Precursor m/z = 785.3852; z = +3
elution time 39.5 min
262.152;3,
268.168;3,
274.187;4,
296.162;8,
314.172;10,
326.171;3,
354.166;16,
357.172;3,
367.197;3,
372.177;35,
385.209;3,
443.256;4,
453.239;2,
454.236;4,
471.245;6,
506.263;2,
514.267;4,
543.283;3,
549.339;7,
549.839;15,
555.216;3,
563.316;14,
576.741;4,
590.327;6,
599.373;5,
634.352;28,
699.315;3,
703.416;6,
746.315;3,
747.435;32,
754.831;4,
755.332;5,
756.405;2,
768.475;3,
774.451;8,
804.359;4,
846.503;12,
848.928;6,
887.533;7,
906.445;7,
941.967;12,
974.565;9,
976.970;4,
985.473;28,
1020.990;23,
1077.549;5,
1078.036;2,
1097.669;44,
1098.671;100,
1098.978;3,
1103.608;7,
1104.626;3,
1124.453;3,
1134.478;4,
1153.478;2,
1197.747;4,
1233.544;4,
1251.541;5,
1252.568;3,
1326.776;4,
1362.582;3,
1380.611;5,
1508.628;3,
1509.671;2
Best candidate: EALASADQGADTVEQVIASTLSR with a sodium ion in place of a proton (+21.982 Da) (unlocalised), probability 0.90
Protein match: MotA/TolQ/ExbB proton channel family protein (MXAN_6483, Q1CYB8)
Location: 95-117
Organism: Myxococcus xanthus
Precursor neutral mass: 2353.134 Da
Matched peaks: {"262.152": "y2", "563.316": "y5", "634.352": "y6", "747.435": "y7", "846.503": "y8", "974.565": "y9", "1103.608": "y10", "848.928": "y16++", "906.445": "y17++", "941.967": "y18++", "985.473": "y19++", "1020.990": "y20++", "1077.549": "y21++", "314.172": "b3", "385.209": "b4", "543.283": "b6", "1251.541": "b13", "1380.611": "b14", "1508.628": "b15", "976.970": "y19-NH3++", "296.162": "b3-H2O", "367.197": "b4-H2O", "454.236": "b5-H2O", "1134.478": "b12-H2O", "1233.544": "b13-H2O", "1362.582": "b14-H2O"}

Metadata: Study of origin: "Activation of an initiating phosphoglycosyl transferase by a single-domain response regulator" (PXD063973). The sample was obtained from Myxococcus xanthus DK 1622. Sample conditions: strain: DK1622 background; material: cells. The enzyme used for digestion was trypsin. The instrument in this experiment was Orbitrap Exploris 480; ions were fragmented by HCD.